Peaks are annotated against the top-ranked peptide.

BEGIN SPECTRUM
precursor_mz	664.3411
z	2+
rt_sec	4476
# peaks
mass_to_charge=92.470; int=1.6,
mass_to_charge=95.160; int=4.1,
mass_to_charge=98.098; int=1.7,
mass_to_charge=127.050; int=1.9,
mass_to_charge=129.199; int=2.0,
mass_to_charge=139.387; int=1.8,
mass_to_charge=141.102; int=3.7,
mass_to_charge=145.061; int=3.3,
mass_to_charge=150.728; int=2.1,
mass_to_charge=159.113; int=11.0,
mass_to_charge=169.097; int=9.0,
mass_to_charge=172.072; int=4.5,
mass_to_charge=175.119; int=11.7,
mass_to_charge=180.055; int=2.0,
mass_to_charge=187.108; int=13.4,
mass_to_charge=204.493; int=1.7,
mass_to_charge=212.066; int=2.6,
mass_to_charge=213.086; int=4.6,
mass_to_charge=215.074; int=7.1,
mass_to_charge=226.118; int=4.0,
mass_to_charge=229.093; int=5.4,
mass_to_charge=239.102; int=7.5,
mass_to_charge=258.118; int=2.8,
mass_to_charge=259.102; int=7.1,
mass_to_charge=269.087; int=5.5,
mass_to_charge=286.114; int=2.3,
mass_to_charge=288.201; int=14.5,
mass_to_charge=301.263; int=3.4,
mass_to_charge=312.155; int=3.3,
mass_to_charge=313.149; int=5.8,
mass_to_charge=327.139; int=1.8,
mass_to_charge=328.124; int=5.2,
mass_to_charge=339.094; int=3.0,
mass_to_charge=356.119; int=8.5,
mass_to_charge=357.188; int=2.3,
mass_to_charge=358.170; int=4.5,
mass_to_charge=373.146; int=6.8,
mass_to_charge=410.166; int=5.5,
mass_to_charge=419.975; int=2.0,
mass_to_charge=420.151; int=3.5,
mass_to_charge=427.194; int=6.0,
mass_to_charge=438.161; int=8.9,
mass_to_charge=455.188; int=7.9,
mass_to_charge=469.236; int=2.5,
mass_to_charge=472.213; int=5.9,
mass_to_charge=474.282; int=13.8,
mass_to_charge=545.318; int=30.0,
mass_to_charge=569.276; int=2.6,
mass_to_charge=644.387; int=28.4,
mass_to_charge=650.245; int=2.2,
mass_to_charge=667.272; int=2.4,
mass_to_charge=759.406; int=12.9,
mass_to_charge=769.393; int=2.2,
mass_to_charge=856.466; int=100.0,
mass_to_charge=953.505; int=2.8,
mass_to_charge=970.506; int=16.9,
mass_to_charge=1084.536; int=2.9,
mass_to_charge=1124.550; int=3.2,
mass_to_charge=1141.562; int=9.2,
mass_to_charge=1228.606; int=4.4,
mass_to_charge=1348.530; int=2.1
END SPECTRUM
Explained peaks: 175.119 y1 +R; 288.201 y2 +L; 474.282 y3 +W; 545.318 y4 +A; 644.387 y5 +V; 759.406 y6 +D; 856.466 y7 +P; 970.506 y8 +N; 1084.536 y9 +N; 1141.562 y10 +G; 1228.606 y11 +S; 187.108 b2 +VS; 358.170 b4 +GN; 472.213 b5 +N; 569.276 b6 +P; 1124.550 y10-NH3; 169.097 b2-H2O; 226.118 b3-H2O; 455.188 b5-NH3; 667.272 b7-NH3; 159.113 a2; 127.050 internal SG-H2O; 145.061 internal SG; 172.072 internal GN; 213.086 internal PD; 229.093 internal NN; 259.102 internal SGN; 286.114 internal GNN; 312.155 internal PDV; 373.146 internal SGNN
Peptide: VSGNNPDVAWLR
Reliability: 0.99
Other possibilities: n/a
Modifications: none; Matched intensity: 75%; Bonds covered: 11 of 11; Precursor neutral mass: 1326.668 Da; Order not fixed by the main ion series: none

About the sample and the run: The study isolates and characterises a virophage (PgVV-14T) that co-infects the alga Phaeocystis globosa together with the giant virus PgV-14T. Proteomics was done on purified viral particles, a virophage-only lysate, and infected versus control cells at early, middle and late infection (4, 6 and 8 h). Recorded for this sample: method: Q Exactive HF. Enzyme: trypsin. Fragmentation type: HCD.